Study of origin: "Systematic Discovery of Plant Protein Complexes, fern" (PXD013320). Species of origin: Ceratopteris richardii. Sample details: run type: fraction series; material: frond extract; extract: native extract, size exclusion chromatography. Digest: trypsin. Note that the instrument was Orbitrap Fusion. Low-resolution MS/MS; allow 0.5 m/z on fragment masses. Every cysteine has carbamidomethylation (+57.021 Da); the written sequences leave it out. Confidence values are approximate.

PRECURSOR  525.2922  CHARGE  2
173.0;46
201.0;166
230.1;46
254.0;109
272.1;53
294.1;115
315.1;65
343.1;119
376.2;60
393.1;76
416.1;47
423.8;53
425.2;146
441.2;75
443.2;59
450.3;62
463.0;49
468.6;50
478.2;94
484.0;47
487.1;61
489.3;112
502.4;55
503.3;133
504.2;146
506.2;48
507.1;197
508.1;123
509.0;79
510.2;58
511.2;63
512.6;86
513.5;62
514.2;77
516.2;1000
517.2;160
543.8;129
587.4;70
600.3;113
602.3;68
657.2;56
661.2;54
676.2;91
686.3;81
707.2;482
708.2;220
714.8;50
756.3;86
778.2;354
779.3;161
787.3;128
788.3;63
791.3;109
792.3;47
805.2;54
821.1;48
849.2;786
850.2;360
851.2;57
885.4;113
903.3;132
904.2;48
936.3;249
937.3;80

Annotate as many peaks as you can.
173.0,a2
201.0,b2
254.0,b3-H2O
272.1,b3
294.1,y2
343.1,b4
376.2,y3-NH3
393.1,y3
425.2,y7 2+
468.6,y8 2+
504.2,y4-NH3
511.2,b5-H2O
516.2,p-H2O 2+
657.2,b6
707.2,y5
708.2,y5 iso1
756.3,b7
778.2,y6
779.3,y6 iso1
849.2,y7
850.2,y7 iso1
885.4,b8-H2O
903.3,b8
904.2,b8 iso1
936.3,y8
937.3,y8 iso1

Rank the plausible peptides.
LSAAWQVFK - 99%